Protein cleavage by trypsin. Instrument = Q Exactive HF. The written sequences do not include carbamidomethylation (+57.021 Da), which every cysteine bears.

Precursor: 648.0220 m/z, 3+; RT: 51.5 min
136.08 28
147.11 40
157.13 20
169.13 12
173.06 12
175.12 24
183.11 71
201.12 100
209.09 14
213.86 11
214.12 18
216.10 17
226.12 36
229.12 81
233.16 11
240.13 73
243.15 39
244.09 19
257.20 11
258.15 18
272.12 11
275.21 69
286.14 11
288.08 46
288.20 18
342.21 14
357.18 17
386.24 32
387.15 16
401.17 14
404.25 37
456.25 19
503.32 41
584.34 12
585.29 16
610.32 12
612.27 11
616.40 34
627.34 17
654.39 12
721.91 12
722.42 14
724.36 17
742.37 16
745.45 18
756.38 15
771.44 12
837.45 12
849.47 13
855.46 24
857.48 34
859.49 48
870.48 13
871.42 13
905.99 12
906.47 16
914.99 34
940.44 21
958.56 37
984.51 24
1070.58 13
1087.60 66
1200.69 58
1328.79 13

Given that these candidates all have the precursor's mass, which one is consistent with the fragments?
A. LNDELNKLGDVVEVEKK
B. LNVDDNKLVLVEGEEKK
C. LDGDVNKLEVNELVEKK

Final answer: C, LDGDVNKLEVNELVEKK.

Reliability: confident
Ions assigned: {"147.11": "y1", "275.21": "y2", "404.25": "y3", "503.32": "y4", "616.40": "y5", "745.45": "y6", "859.49": "y7", "958.56": "y8", "1087.60": "y9", "1200.69": "y10", "1328.79": "y11", "721.91": "y12^2", "771.44": "y13^2", "857.48": "y15^2", "914.99": "y16^2", "610.32": "y16^3", "229.12": "b2", "286.14": "b3", "401.17": "b4", "742.37": "b7", "855.46": "b8", "984.51": "b9", "257.20": "y2-H2O", "386.24": "y3-H2O", "1070.58": "y9-NH3", "905.99": "y16-H2O^2", "906.47": "y16-NH3^2", "724.36": "b7-H2O", "837.45": "b8-H2O", "201.12": "a2", "258.15": "a3", "173.06": "int DG", "214.12": "int VN", "216.10": "int NE-CO", "243.15": "int NK", "244.09": "int NE", "272.12": "int GDV", "288.08": "int DGD", "357.18": "int NEL", "387.15": "int DGDV", "456.25": "int LEVN", "722.42": "y12^2 M+1"}